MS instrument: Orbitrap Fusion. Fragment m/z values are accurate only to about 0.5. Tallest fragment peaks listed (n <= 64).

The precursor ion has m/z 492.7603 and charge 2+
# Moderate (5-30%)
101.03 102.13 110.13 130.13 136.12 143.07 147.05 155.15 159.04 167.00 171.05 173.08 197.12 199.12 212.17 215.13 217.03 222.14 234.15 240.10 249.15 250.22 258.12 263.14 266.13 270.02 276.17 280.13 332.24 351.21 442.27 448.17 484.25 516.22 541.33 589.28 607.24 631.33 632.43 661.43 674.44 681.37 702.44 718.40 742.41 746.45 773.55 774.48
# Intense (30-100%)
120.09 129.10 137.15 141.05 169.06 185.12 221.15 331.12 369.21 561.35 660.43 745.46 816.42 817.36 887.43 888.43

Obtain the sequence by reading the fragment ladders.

The uncharged mass of the precursor at m/z 492.7603 (2+) is 983.506 Da.

y series, read from the C-terminus, beginning at water plus a proton (19.018):
y ion 185.12: +166.10 = an open gap
y ion 369.21: +184.09 = a gap that fits A + L/I, or P + S (order open)
y ion 484.25: +115.04 = D
y ion 631.33: +147.08 = F
y ion 745.46: +114.13 = N
y ion 816.42: +70.96 = A
y ion 887.43: +71.01 = A
MH+ minus the last y ion: 97.08 = P

b series read N-terminus first; origin at a proton (1.007):
b2 169.06: +168.05 = a gap that fits A + P (order open)
b3 240.10: +71.04 = A

Partial sequence: PAANFD[184.09 Da][166.10 Da].

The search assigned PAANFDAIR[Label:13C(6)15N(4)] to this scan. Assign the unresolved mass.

Gap 184.09 -> AI (184.121)
Gap 166.10 -> R[Label:13C(6)15N(4)] (166.109)
Its calculated mass is 983.506 Da, and the precursor gives 983.506.

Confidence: secure, 99%
Explained peaks: immonium F (120.09), a2 (141.05), b2 (169.06), y1 (185.12), a3 (212.17), b3 (240.10), y2-H2O (280.13), y3-H2O (351.21), y3 (369.21), y4 (484.25), y5 (631.33), y6 (745.46), y6 M+1 (746.45), y7 (816.42), y7 M+1 (817.36), y8 (887.43), y8 M+1 (888.43)